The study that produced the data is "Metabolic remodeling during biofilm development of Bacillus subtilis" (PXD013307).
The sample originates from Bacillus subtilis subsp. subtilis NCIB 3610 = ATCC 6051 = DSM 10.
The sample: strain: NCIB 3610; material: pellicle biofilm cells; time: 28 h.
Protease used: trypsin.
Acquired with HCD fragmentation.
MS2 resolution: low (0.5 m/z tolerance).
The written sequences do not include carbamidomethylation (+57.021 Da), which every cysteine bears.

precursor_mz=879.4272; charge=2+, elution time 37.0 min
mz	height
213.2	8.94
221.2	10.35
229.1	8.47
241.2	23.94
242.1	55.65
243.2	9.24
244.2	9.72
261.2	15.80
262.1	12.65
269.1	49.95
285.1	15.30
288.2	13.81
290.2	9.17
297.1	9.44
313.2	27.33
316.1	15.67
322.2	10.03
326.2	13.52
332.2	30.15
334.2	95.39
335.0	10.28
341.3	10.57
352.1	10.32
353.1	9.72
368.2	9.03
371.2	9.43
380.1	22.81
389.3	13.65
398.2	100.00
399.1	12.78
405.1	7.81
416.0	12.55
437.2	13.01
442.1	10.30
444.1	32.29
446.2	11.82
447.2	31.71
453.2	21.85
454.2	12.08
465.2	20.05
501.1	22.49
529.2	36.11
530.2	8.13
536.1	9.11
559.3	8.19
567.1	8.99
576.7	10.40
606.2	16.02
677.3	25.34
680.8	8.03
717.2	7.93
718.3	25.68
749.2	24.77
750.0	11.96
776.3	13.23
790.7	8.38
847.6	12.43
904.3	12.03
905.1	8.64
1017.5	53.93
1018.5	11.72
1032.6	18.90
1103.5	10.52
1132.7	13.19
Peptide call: IM(ox)HMPDLQVAATCVR
How sure: 0.99
Modifications: oxidation on M2
Elemental formula: C73H124N22O22S3
Calculated mass: 1756.8423 Da
Cleavages seen: 8 of 14
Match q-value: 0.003
Observed mass: 1756.840 Da
Fragment matches: 606.2 [y5], 677.3 [y6], 776.3 [y7], 904.3 [y8], 1017.5 [y9], 680.8 [y12++], 261.2 [b2], 398.2 [b3], 529.2 [b4], 380.1 [b3-H2O], 501.1 [a4], 399.1 [b3 iso1], 530.2 [b4 iso1], 1018.5 [y9 iso1]